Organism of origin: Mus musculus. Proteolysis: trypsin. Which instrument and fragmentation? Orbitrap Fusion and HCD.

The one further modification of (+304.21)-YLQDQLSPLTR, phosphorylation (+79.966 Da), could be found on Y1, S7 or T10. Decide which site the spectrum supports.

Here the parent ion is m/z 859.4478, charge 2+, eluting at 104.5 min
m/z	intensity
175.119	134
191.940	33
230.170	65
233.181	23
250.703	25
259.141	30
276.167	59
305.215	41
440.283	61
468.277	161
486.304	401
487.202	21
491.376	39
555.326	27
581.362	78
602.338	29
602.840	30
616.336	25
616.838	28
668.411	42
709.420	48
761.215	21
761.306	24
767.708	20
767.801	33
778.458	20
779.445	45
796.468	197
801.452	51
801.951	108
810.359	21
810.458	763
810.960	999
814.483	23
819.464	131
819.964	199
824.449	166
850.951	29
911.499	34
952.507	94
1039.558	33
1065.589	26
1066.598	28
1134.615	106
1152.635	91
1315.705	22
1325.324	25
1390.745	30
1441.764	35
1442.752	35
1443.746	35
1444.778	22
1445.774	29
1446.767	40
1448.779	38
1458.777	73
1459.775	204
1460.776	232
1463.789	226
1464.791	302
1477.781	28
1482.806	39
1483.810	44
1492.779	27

It sits on S7: (+304.21)-YLQDQLS(+79.97)PLTR. The assignment to S7 agrees with y2 at 276.167 and y4 at 486.304, while the assignment to T10 does not. b1 at 468.277, b4 at 824.449 and b5 at 952.507: consistent with S7, not with Y1.

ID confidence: high
Annotation: y1 175.119, y2-NH3 259.141, y2 276.167, cleaved tag 305.215, a1 440.283, b1 468.277, y4 486.304, y5-H3PO4 555.326, b2 581.362, y6-H3PO4 668.411, b3 709.420, y7-H3PO4 796.468, p-H3PO4^2+ 810.458, p-H3PO4^2+ M+1 810.960, b4 824.449, y8-H3PO4 911.499, b5 952.507, y9-H3PO4 1039.558, b6 1065.589, b6 M+1 1066.598, b7-H3PO4 1134.615, y10-H3PO4 1152.635